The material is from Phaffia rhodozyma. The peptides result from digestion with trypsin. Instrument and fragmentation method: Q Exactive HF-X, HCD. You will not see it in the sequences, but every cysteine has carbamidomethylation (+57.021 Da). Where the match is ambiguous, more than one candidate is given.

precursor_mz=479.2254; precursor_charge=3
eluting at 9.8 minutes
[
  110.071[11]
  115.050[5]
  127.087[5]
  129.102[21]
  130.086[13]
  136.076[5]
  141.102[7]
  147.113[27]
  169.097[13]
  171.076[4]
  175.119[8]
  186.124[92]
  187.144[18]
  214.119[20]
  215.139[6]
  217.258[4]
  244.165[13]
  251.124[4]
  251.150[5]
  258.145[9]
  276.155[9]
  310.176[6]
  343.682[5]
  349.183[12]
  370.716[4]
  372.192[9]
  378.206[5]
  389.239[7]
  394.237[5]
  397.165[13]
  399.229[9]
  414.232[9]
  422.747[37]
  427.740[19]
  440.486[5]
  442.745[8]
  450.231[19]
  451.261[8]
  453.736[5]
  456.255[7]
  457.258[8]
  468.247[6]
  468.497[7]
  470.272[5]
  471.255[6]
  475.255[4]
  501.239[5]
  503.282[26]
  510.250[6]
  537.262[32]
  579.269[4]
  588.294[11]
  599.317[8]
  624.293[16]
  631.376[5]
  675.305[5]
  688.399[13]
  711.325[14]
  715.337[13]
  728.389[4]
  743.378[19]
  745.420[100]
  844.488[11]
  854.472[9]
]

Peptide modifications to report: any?
None to report.

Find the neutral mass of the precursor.
Applying (m/z − 1.00728) × 3 yields 1434.654 Da.

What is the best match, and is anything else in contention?
MQHISQSSSTSSR [0.99]

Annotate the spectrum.
537.262 (y(5)), 450.231 (y(4)), 624.293 (y(6)), 711.325 (y(7)), 397.165 (b(3)), 349.183 (y(3)), 110.071 (Imm-H), 175.119 (y(1)), 510.250 (b(4)), 579.269 (b(5)-H2O)

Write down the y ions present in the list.
y1, y3, y4, y5, y6 and y7.

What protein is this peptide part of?
Translation initiation factor 4F, ribosome/mRNA-bridging subunit (EIF-4G) (A0A0F7SGR1), residues 1302 to 1314.

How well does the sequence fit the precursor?
Calculated m/z: 479.2247; error: +1.6 ppm.